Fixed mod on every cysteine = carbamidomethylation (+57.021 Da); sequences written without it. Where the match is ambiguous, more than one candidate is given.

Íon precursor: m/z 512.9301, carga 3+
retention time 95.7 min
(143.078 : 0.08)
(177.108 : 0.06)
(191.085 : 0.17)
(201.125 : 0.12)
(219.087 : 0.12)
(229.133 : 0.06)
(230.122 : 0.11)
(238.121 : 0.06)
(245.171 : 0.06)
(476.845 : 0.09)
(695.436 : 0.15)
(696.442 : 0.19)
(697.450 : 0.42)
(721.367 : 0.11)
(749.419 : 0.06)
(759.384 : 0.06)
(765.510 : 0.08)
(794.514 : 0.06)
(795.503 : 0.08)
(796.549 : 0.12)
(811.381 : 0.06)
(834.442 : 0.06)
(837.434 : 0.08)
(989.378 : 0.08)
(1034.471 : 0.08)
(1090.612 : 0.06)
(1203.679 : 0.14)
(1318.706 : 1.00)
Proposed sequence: SMDLQKIEQVMSK - strong
Elemental formula: C64H113N17O22S2; Precursor error: -0.2 ppm; Matched intensity: 40%; Backbone bonds with an ion: 5 of 12; Protein match: Charged multivesicular body protein 1 (D915_004595, A0A4E0RBD7); Species: Fasciola hepatica; Measured neutral mass: 1535.768 Da; Residues whose order the peaks leave open: S1-M2, Q5-K6, E8-K13
Fragment assignments: 191.085 a2; 721.367 y6; 834.442 y7; 1090.612 y9; 1203.679 y10; 1318.706 y11

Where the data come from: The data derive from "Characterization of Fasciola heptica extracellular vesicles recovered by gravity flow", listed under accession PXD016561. The biological source of the sample is Fasciola hepatica. Conditions of this sample: material: extracellular vesicles from excretory-secretory products; time: adult stage, 5 h culture; extract: gravity flow dialysis isolation. Protease for the digest: trypsin.